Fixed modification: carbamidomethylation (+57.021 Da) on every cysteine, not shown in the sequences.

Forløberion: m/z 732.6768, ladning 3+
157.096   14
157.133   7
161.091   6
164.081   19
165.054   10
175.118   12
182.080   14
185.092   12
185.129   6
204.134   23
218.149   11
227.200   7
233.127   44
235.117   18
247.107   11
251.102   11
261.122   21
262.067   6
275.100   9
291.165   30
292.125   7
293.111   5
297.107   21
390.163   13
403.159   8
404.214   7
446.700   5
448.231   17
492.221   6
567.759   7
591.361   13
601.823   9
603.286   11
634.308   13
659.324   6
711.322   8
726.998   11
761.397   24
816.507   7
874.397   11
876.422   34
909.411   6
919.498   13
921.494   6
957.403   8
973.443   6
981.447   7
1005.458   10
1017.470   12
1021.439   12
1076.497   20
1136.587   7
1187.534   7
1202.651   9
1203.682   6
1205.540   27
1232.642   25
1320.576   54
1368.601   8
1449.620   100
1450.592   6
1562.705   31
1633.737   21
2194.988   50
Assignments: {"157.133": "internal LA-CO", "164.081": "b1", "185.129": "internal LA", "204.134": "y2", "235.117": "b2", "291.165": "y3", "446.700": "b7^2", "492.221": "b4", "567.759": "b9^2", "603.286": "b10^2", "634.308": "y7", "726.998": "precursor-NH3^3", "874.397": "b15^2", "909.411": "b16-NH3^2", "973.443": "y10-H2O", "981.447": "y18^2", "1021.439": "b8", "1187.534": "b10-H2O", "1205.540": "b10", "1320.576": "b11", "1449.620": "b12", "1562.705": "b13", "1633.737": "b14"}
Candidates:
1. [Delta:H(2)C(2)]-HAEQERDELADEIANSASGK (confidence 90%)
Theoretical neutral mass: 2195.0091 Da | Error: -0.2 ppm | Cleavages seen: 14 of 19 | Protein's organism: Rattus norvegicus | Order not shown by the fragments: E3-Q4, E5-D7, S16-A17, G19-K20

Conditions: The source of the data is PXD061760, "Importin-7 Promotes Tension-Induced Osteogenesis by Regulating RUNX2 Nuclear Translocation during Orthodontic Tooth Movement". The analysed material came from Rattus norvegicus. The proteins had been digested by trypsin. MS/MS acquired on Q Exactive. Where isotope peaks gave a fragment's charge, it was converted to its singly charged m/z.